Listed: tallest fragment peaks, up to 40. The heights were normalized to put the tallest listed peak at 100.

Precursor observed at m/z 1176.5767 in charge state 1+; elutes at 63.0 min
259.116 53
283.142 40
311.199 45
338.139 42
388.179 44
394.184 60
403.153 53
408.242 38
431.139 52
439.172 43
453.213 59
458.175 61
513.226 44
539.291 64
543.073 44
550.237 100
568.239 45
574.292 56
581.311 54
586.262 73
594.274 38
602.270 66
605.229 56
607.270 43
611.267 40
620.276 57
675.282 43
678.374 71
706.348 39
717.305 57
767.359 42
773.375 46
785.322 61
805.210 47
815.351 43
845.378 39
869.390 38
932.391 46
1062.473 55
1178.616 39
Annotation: 539.291 y4, 388.179 b4, 785.322 b7 +SYF, 932.391 b8 +M[Oxidation], 458.175 b5-NH3, 620.276 b6-H2O, 767.359 b7-H2O
Interpretation: AQTSSYFM[Oxidation]LI
Match confidence: highly likely, 90%
Alternative assignments: none
Molecular formula: C53H81N11O17S
Error: +13.7 ppm
Intensity explained: 18%
Bonds covered: 4 of 9
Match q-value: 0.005
Species: Homo sapiens
Observed mass: 1175.569 Da
Residues the ladder does not order: A1-S4, S5-Y6

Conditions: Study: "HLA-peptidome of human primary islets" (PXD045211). The specimen is from Homo sapiens. Islets lysed by bead beating in IGEPAL buffer; HLA-I complexes immunoprecipitated with W6/32 beads, peptides acid-eluted, 5 kDa filtered, C18 cleaned; nanoElute Aurora C18 60 min gradient on timsTOF SCP, DDA-PASEF. Conditions of this sample: material: pancreatic islets; clinical group: non-diabetic donor; treatment: none (untreated); extract: HLA class I-bound peptides (W6/32 immunoprecipitation). Proteolytic digestion was not part of the sample preparation. Source instrument: timsTOF SCP.